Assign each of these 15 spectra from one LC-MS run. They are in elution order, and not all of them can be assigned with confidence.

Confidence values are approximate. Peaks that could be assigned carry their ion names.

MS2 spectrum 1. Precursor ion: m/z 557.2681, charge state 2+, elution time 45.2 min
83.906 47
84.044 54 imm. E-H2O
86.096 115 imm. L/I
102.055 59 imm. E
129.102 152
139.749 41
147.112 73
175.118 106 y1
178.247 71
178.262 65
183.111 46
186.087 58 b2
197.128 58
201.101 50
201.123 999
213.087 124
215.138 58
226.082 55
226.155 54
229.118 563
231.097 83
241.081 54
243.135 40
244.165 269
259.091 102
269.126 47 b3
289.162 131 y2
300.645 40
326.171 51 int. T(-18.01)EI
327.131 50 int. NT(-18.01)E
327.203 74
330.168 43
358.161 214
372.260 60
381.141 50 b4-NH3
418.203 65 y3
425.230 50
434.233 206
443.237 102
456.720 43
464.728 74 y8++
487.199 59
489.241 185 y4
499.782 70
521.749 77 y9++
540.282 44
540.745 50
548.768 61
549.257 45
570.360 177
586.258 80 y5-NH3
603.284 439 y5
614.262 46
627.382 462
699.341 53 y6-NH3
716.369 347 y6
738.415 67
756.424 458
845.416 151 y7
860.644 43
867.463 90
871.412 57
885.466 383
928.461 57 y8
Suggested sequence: ANT(-18.01)EINAENR (probable, 90%)

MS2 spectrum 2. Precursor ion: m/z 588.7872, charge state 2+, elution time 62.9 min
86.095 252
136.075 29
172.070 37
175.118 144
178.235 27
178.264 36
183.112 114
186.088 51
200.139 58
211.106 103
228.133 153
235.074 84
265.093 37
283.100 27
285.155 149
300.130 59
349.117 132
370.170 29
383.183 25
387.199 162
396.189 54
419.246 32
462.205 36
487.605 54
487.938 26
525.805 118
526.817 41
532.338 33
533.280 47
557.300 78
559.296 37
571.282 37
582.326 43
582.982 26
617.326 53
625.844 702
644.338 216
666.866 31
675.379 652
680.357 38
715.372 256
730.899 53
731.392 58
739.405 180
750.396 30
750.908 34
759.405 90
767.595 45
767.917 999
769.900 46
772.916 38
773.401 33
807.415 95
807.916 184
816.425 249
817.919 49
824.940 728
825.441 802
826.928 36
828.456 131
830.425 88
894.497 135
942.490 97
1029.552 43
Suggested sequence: no peptide assigned

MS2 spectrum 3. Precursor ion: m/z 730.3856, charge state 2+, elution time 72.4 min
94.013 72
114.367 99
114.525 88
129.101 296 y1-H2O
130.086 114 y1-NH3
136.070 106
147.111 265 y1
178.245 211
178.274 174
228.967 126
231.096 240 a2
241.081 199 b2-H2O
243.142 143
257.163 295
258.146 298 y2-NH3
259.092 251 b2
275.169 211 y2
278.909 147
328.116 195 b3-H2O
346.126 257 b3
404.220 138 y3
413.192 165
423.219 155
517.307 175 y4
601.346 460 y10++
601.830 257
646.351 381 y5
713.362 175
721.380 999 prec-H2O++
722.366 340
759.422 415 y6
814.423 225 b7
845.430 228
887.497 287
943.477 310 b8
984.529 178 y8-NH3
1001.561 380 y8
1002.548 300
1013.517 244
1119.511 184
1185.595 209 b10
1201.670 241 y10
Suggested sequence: EESLNKLELEQK (confident, 99%)

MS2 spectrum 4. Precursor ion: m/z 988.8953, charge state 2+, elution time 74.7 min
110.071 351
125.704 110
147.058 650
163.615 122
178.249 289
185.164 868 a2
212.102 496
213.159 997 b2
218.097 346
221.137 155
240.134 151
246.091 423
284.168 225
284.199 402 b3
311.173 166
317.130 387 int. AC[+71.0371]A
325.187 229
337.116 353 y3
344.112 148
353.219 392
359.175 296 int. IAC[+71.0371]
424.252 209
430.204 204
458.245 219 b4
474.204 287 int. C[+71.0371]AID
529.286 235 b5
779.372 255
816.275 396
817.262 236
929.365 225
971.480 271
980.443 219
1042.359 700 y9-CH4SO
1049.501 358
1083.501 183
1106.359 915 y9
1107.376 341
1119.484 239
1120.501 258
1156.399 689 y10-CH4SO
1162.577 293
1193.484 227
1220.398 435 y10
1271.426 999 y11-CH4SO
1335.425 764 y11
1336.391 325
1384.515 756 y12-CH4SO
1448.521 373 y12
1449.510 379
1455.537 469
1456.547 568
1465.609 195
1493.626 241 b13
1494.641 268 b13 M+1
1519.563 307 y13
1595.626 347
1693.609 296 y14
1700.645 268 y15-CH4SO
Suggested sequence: VIAC(+71.04)AIDNPEAC(+71.04)EM(+15.99)C(+71.04)SG + a sodium ion in place of a proton (+21.982 Da) (site open) (possible, 40%); alternatively other (possible, 60%)

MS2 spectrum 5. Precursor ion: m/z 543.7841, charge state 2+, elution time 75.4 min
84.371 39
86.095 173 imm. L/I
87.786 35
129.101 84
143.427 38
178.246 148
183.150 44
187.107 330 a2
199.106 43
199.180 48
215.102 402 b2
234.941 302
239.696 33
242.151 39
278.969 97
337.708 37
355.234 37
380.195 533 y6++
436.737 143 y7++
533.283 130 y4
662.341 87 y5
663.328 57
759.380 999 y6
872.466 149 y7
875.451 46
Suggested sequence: DVLPEC[+71.0371]IAR (likely, 80%); alternatively other (unlikely, 20%)

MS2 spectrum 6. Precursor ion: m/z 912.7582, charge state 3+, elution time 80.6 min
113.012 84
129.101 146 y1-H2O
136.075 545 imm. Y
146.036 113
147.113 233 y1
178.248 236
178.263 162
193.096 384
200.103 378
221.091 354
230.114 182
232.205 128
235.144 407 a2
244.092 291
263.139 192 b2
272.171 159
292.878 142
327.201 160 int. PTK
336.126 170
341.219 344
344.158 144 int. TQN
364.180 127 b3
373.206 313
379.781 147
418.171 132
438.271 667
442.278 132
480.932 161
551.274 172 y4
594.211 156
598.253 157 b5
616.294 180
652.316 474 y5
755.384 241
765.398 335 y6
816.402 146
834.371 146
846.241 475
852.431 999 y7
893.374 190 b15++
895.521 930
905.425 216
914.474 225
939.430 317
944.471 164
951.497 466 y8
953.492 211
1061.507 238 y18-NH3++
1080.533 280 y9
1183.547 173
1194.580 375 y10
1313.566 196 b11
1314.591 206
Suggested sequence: VYTM[+15.9949]SPTKEEMTQNEVSITC[+71.0371]MVK (likely, 75%); alternatively VYTMSPTKEEM[+15.9949]TQNEVSITC[+71.0371]MVK (unlikely, 15%)
Same sequence; the site is what is uncertain.

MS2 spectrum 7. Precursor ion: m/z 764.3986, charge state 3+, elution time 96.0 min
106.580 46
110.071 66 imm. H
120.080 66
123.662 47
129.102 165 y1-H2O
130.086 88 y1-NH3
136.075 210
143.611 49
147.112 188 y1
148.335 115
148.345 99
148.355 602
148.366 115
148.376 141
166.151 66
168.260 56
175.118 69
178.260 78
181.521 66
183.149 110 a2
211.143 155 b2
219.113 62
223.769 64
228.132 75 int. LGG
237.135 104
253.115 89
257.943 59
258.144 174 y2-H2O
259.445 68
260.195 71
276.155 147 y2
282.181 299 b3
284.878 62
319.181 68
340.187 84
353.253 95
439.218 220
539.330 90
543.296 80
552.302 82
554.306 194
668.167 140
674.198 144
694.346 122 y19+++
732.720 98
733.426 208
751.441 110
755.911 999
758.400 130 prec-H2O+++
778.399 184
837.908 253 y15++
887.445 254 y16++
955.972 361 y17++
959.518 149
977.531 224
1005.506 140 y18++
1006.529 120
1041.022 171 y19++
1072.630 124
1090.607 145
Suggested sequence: PLAVHVVNVLGGREEDGWSEK (probable, 90%)

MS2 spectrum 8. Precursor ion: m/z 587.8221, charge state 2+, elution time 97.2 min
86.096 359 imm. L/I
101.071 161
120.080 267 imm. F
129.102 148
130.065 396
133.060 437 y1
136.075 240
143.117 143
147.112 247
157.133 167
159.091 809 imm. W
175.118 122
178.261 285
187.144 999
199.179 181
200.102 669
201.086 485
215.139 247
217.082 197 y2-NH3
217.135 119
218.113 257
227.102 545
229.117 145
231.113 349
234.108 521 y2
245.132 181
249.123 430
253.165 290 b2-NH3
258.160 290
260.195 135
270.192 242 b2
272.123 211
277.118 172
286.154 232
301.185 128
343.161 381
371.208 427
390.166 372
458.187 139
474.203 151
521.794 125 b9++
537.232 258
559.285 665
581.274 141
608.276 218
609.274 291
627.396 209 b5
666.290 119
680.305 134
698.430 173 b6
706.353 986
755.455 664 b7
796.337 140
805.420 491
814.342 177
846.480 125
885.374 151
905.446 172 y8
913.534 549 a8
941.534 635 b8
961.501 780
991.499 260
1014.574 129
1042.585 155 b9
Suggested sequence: IRPFLAGWTN (confident, 99%)

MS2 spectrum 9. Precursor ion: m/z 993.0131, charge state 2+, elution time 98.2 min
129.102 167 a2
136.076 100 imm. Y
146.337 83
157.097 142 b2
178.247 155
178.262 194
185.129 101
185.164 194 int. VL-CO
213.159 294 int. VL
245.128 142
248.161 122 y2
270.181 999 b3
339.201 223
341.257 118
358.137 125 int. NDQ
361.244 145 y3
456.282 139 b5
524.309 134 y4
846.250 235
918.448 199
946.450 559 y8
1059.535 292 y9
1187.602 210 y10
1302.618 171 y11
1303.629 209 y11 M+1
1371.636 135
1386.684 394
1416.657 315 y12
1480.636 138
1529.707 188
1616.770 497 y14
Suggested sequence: GVLVSLNDQIS(+27.99)SGYYITK (possible, 45%); alternatively GVLVSLNDQISS(+27.99)GYYITK (possible, 45%); alternatively other (unlikely, 10%)
Same sequence; the site is what is uncertain.

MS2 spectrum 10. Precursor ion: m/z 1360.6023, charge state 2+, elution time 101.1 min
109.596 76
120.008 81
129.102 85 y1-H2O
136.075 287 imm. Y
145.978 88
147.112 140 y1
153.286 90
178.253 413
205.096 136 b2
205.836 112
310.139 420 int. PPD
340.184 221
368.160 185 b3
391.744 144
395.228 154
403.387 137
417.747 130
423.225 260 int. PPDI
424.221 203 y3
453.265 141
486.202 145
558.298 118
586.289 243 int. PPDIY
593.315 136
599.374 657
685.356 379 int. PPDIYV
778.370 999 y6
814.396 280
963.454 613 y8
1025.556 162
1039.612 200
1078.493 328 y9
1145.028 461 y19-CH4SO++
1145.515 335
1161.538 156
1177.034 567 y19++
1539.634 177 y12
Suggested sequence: GFYPPDIYVEWQM(+15.99)N(+0.98)GQPQENYK (probable, 90%)

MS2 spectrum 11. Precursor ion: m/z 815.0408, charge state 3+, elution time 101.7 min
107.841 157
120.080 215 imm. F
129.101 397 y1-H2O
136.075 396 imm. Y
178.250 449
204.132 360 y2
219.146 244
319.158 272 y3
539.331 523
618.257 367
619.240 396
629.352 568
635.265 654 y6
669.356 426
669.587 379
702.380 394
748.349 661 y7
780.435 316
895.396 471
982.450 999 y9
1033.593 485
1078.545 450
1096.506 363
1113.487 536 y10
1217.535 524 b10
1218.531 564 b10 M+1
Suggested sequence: KNPEYLDENNLMSFLSNDN(+0.98)GK (probable, 90%)

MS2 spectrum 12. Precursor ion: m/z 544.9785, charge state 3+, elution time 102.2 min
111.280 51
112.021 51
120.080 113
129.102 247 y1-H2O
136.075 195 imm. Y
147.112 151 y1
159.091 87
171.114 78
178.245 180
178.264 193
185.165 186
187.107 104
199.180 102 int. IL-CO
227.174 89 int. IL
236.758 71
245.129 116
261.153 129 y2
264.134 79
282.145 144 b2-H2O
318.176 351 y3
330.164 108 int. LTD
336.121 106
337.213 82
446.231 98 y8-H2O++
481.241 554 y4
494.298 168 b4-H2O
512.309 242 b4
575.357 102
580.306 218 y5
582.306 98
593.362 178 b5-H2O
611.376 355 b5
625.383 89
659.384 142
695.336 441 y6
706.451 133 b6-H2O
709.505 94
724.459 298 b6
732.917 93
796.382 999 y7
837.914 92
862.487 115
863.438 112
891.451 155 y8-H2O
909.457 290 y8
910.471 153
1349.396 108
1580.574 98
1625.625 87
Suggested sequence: (+42.01)-EKVIVILTDVYGNK (likely, 80%); alternatively EK(+42.01)VIVILTDVYGNK (unlikely, 5%); alternatively other (unlikely, 15%)
Same sequence; the site is what is uncertain.

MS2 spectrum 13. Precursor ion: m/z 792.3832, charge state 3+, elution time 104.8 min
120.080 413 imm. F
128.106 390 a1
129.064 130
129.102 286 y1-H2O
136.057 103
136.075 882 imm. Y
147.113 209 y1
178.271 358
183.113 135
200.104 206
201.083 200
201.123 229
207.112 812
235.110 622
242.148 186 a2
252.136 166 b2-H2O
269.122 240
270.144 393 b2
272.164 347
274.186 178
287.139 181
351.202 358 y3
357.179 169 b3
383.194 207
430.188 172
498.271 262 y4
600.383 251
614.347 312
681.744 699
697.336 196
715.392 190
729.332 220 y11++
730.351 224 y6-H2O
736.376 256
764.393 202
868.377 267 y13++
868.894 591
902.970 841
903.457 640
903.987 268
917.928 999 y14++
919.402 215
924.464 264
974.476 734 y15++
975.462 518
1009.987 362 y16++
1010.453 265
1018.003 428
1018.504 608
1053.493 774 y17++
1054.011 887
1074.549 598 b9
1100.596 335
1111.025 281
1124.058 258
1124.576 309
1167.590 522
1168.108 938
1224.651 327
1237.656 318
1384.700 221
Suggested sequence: (+42.01)-LNSAIVYDRDFQYSYFGFK (possible, 45%); alternatively other (possible, 55%)

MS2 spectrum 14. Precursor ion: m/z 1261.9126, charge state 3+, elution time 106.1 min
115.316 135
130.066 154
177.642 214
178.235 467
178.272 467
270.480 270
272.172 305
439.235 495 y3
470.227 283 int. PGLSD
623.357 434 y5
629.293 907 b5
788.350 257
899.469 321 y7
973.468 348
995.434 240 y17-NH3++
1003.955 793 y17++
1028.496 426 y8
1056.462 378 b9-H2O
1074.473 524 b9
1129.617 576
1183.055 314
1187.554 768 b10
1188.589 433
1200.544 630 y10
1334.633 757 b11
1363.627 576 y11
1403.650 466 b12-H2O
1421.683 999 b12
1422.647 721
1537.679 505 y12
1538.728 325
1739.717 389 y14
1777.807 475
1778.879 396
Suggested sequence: RVEEN[+0.9840]GTWTLFSPTSAPGLSDC[+71.0371]YGDEFEALYTR (probable, 85%); alternatively other (unlikely, 15%)

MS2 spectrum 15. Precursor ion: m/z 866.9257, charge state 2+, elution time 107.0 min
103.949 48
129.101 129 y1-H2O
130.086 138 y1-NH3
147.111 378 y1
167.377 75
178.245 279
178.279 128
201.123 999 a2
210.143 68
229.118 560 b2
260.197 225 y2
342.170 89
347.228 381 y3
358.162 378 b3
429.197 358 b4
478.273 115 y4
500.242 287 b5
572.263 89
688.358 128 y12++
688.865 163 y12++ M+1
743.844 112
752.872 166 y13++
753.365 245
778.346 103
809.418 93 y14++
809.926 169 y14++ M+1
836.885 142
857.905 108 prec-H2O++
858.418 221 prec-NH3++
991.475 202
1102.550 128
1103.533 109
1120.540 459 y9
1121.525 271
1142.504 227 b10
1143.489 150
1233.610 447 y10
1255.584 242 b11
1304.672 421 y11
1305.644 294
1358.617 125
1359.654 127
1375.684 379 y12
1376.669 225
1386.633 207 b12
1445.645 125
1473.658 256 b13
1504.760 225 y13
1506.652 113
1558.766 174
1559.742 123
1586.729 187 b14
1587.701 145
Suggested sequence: DIEAALETYNLMSLK with a sodium ion in place of a proton (+21.982 Da); the site is not settled (probable, 90%)

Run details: Recorded for this sample: organism: Saccharomyces cerevisiae. The digesting enzyme was trypsin. Frag. method: HCD.